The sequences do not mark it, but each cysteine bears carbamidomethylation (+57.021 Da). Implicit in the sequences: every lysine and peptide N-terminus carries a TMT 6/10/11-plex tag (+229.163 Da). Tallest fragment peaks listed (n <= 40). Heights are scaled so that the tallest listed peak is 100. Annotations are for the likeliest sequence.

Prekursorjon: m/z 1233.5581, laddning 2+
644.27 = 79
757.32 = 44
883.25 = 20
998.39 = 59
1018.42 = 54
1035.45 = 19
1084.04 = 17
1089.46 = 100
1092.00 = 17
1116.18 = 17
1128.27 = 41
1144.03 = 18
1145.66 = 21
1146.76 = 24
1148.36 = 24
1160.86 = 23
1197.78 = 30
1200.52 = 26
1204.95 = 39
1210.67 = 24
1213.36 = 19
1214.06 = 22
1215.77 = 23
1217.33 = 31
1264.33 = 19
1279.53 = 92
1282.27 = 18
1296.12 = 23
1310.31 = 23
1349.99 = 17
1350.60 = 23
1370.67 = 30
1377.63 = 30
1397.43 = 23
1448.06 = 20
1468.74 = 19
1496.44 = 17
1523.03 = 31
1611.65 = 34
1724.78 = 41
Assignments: 883.25 y7, 998.39 y8, 1377.63 y11, 644.27 b4, 757.32 b5, 1018.42 b7, 1089.46 b8, 1279.53 y11-98, 1350.60 y12-98, 1611.65 y14-98, 1724.78 y15-98, 1370.67 b11-98
Sequence: EVADIFNAPS[Phospho]DDEEFVGFR
Probability: 90%
Next best: none in contention
PTMs: phosphorylation on S10
Chemical formula: C104[13C]4H158N24[15N]O39P
Backbone bonds with an ion: 6 of 18
Taxon: Homo sapiens
Order not shown by the fragments: E1-D4, F6-N7, P9-D11, E13-R19

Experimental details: Organism(s): Homo sapiens. The proteins were cleaved with trypsin. The instrument in this experiment was Orbitrap Fusion Lumos; ions were fragmented by CID. Expect fragment mass errors of up to 0.5 m/z.